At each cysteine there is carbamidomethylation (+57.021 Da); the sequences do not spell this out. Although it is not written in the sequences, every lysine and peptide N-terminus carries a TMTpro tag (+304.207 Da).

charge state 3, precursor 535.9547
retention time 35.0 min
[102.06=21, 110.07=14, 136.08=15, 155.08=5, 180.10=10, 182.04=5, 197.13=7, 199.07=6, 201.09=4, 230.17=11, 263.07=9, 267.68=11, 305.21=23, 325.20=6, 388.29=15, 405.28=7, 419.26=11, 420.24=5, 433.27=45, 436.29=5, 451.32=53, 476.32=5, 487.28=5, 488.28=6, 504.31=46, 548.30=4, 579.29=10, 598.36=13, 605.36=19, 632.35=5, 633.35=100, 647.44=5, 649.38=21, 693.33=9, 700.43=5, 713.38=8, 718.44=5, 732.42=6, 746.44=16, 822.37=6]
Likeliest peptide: QAEIM[+15.9949]DM[+15.9949]K
Match confidence: very strong
Alternatives: none in contention
Modifications: oxidation on M5 and oxidation on M7
Elemental formula: C55[13C]14H118N12[15N]4O22S2
Precursor mass error: +1.5 ppm
Cleavages seen: 7 of 7
Neutral mass: 1604.842 Da
Peak assignments: 633.35 is b(3), 451.32 is y(1), 504.31 is b(2), 433.27 is b(1), 305.21 is whole tag, 649.38 is y(3)-CH4SO, 102.06 is imm(E), 605.36 is a(3), 746.44 is b(4), 598.36 is y(2), 263.07 is internal M[+15.9949]D, 713.38 is y(3), 405.28 is a(1), 476.32 is a(2), 487.28 is b(2)-NH3, 718.44 is a(4), 201.09 is internal AE

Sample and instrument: Taxon: Homo sapiens. The sample: strain: PC3; fraction: 8. Digestion enzyme: trypsin. MS/MS on Q Exactive, fragmentation by HCD.